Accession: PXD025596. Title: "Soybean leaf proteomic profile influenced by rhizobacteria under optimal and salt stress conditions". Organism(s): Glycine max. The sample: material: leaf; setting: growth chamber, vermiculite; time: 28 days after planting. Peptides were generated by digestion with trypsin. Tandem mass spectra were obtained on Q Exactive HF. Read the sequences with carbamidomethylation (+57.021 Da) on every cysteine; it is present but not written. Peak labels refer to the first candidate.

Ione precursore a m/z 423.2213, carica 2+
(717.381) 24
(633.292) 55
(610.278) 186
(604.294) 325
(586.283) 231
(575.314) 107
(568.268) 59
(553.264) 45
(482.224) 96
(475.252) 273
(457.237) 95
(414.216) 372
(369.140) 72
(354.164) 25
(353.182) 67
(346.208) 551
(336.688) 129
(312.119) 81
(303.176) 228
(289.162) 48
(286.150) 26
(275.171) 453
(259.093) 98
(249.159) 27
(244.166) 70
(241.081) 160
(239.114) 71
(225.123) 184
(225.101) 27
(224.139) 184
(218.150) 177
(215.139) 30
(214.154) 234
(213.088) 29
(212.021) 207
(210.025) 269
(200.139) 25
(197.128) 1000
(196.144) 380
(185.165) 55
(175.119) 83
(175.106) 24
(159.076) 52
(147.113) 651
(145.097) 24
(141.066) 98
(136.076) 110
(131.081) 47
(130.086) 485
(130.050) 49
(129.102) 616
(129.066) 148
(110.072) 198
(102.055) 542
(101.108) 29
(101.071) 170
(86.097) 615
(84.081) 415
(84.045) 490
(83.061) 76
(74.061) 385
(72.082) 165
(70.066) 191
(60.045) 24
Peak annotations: 147.113 -> y1 | 218.150 -> y2 | 275.171 -> y3 | 346.208 -> y4 | 475.252 -> y5 | 604.294 -> y6 | 717.381 -> y7 | 129.102 -> y1-H2O | 130.086 -> y1-NH3 | 200.139 -> y2-H2O | 457.237 -> y5-H2O | 586.283 -> y6-H2O | 224.139 -> b2-H2O | 225.123 -> b2-NH3 | 353.182 -> b3-H2O | 354.164 -> b3-NH3 | 482.224 -> b4-H2O | 553.264 -> b5-H2O | 610.278 -> b6-H2O | 101.071 -> a1 | 214.154 -> a2 | 414.216 -> precursor-H2O²⁺ | 129.066 -> int. AG | 241.081 -> int. EE-H2O | 259.093 -> int. EE | 84.045 -> E-H2O immonium | 84.081 -> K-NH3 immonium | 86.097 -> L/I immonium | 101.108 -> K immonium | 102.055 -> E immonium
Proposed peptide: QLEEAGAK
Estimated probability: 99%
Modifications: none
Mass error: -1.2 ppm
Bonds covered: 7 of 7
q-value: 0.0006